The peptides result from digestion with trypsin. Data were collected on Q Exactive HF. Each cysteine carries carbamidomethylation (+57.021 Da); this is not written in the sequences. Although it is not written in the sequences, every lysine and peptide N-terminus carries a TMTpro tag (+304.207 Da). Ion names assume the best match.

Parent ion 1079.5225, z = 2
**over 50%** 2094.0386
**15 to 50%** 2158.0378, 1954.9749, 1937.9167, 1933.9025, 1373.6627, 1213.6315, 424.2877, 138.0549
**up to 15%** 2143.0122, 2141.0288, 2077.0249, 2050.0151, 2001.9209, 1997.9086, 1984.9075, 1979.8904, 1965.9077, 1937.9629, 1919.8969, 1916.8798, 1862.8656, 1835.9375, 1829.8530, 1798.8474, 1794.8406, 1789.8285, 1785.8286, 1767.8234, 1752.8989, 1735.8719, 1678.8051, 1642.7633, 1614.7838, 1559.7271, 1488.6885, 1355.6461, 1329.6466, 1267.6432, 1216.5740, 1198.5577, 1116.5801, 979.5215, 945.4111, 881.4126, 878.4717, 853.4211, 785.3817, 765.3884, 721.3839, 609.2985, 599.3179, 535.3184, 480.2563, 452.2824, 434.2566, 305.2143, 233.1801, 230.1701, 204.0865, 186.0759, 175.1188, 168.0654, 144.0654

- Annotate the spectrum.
  y1 +R (175.12) | y4 +FGT (480.26) | y5 +E (609.30) | y7 +GV (765.39) | y8 +I (878.47) | y9 +T (979.52) | y10 +H (1116.58) | y11 +P (1213.63) | y12 +C (1373.66) | y13 +D (1488.69) | y14 +A (1559.73) | b1 +F (452.28) | b2 +M[Oxidation] (599.32) | b4 +AD (785.38) | b5 +C (945.41) | y12-H2O (1355.65) | y15-CH4SO (1642.76) | b2-CH4SO (535.32) | b4-CH4SO (721.38) | b5-CH4SO (881.41) | b8-CH4SO (1216.57) | b12-CH4SO (1614.78) | b15-H2O (1965.91) | a1 (424.29) | p (2158.04) | whole tag (305.21)

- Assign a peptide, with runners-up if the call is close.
  FM[Oxidation]ADCPHTIGVEFGTR, confident, 99%